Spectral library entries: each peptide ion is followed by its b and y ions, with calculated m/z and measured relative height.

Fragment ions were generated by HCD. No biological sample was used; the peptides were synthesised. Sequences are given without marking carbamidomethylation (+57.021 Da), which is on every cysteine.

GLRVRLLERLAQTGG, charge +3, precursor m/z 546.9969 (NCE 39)
mz: 133.061, int: 1000 "y2"
mz: 171.113, int: 196 "b2"
mz: 234.108, int: 370 "y3"
mz: 291.695, int: 500 "b5^2+"
mz: 327.214, int: 109 "b3"
mz: 404.779, int: 43 "b7^2+"
mz: 426.282, int: 65 "b4"
mz: 469.301, int: 435 "b8^2+"
mz: 582.383, int: 109 "b5"
mz: 603.893, int: 109 "b10^2+"
mz: 607.354, int: 65 "y11^2+"
mz: 639.412, int: 848 "b11^2+"
mz: 656.888, int: 304 "y12^2+"
mz: 702.389, int: 130 "y7"
mz: 703.441, int: 130 "b12^2+"
mz: 831.432, int: 87 "y8"
mz: 944.516, int: 109 "y9"
mz: 1057.600, int: 174 "y10"

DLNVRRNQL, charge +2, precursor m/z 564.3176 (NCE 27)
mz: 229.118, int: 60 "b2"
mz: 260.160, int: 10 "y2"
mz: 343.161, int: 30 "b3"
mz: 377.720, int: 20 "b6^2+"
mz: 393.241, int: 10 "y6^2+"
mz: 434.741, int: 70 "b7^2+"
mz: 450.262, int: 100 "y7^2+"
mz: 498.770, int: 50 "b8^2+"
mz: 506.804, int: 1000 "y8^2+"
mz: 530.305, int: 40 "y4"
mz: 598.331, int: 20 "b5"
mz: 754.432, int: 10 "b6"

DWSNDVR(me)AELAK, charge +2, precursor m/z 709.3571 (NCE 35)
mz: 147.113, int: 480 "y1"
mz: 218.150, int: 440 "y2"
mz: 302.114, int: 490 "b2"
mz: 331.234, int: 160 "y3"
mz: 389.146, int: 40 "b3"
mz: 400.753, int: 90 "y7^2+"
mz: 460.277, int: 30 "y4"
mz: 479.723, int: 20 "b8^2+"
mz: 515.288, int: 30 "y9^2+"
mz: 531.314, int: 40 "y5"
mz: 558.804, int: 220 "y10^2+"
mz: 651.844, int: 210 "y11^2+"
mz: 701.430, int: 100 "y6"
mz: 800.499, int: 520 "y7"
mz: 915.526, int: 130 "y8"
mz: 1029.569, int: 240 "y9"
mz: 1087.480, int: 560 "b9"
mz: 1116.601, int: 1000 "y10"
mz: 1200.564, int: 240 "b10"
mz: 1271.601, int: 180 "b11"